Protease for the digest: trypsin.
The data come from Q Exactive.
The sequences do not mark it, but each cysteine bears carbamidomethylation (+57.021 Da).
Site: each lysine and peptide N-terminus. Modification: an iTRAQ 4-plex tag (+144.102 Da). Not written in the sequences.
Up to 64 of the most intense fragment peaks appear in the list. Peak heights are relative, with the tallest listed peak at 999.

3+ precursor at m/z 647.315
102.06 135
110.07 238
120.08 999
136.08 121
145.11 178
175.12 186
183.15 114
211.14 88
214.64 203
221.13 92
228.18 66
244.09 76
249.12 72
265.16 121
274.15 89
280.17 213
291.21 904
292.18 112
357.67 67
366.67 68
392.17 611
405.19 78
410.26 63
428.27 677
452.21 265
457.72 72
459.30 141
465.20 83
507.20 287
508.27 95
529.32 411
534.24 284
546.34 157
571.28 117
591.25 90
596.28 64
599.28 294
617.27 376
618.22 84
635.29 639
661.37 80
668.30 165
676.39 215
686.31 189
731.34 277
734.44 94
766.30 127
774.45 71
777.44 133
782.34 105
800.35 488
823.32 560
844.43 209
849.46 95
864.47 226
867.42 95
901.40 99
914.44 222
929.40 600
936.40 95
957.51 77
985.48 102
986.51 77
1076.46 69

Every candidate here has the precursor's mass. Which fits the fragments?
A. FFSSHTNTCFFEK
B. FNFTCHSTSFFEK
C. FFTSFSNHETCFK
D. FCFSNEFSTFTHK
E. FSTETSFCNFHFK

Option D: FCFSNEFSTFTHK. Matched b and y fragment ions: 2 for A, 2 for B, 2 for C, 15 for D and 2 for E.

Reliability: very strong, 99%
What each peak is: 102.06 = imm E; 110.07 = imm H; 120.08 = imm F; 145.11 = intact tag; 214.64 = y(2)^2; 221.13 = internal TF-CO; 244.09 = internal NE; 249.12 = internal TF; 265.16 = y(3)^2; 291.21 = y(1); 292.18 = b(1); 410.26 = y(2)-H2O; 428.27 = y(2); 452.21 = b(2); 465.20 = internal EFST; 529.32 = y(3); 571.28 = a(3); 599.28 = b(3); 668.30 = b(4)-H2O; 676.39 = y(4); 686.31 = b(4); 777.44 = y(5); 782.34 = b(5)-H2O; 800.35 = b(5); 864.47 = y(6); 901.40 = a(6); 929.40 = b(6); 1076.46 = b(7)